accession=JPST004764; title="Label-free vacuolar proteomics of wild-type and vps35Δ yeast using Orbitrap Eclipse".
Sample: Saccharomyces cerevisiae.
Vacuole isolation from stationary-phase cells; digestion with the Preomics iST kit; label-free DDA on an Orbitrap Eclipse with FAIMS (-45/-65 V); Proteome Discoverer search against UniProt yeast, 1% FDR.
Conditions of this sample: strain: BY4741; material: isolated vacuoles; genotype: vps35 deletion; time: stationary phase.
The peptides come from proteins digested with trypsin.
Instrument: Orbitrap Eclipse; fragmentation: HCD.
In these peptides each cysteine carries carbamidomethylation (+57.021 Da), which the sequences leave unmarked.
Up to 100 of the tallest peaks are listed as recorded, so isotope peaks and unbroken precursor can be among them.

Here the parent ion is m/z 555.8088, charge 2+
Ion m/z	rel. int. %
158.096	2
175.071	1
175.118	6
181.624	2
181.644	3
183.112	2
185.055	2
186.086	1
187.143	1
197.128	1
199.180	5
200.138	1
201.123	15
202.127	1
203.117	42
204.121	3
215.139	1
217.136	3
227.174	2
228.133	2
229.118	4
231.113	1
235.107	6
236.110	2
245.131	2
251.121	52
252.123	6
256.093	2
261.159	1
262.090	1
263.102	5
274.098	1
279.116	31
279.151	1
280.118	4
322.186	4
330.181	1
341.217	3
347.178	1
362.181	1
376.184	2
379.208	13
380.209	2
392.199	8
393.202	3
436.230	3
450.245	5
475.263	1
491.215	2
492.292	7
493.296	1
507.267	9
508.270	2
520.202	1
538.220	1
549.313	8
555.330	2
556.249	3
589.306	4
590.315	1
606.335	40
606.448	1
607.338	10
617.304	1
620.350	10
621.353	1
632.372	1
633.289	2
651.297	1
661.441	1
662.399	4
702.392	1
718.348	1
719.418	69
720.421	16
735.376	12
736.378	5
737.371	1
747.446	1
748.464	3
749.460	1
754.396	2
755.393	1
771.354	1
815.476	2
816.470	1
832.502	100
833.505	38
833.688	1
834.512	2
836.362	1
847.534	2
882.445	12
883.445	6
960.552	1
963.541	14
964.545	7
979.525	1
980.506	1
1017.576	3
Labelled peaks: 175.118 [y1+ +R], 322.186 [y2+ +F], 379.208 [y3+ +G], 492.292 [y4+ +I], 606.335 [y5+ +N], 719.418 [y6+ +L], 832.502 [y7+ +L], 963.541 [y8+ +M], 279.116 [b2+ +FM], 392.199 [b3+ +L], 362.181 [y3-NH3+], 475.263 [y4-NH3+], 589.306 [y5-NH3+], 702.392 [y6-NH3+], 815.476 [y7-NH3+], 251.121 [a2+], 199.180 [int LL-CO], 200.138 [int LN-CO], 217.136 [int ML-CO], 227.174 [int LL], 228.133 [int LN], 245.131 [int ML], 341.217 [int LLN], 252.123 [a2+ isotope], 280.118 [b2+ isotope], 380.209 [y3+ isotope], 393.202 [b3+ isotope], 493.296 [y4+ isotope], 590.315 [y5-NH3+ isotope], 607.338 [y5+ isotope], 720.421 [y6+ isotope], 833.505 [y7+ isotope], 834.512 [y7+ 2nd isotope], 964.545 [y8+ isotope]
First choice: FMLLNIGFR
ID confidence: 99%
PTMs: none
Formula: C53H83N13O11S
Theoretical neutral mass: 1109.6056 Da
Precursor error: -2.3 ppm
Explained intensity: 67%
Bonds covered: 8 of 8
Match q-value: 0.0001
Protein: Vacuole transporter chaperone complex subunit 5 (VTC5, P38966)
Location: 286-294
Protein's organism: Saccharomyces cerevisiae
Precursor neutral mass: 1109.603 Da
Residues the ladder does not order: none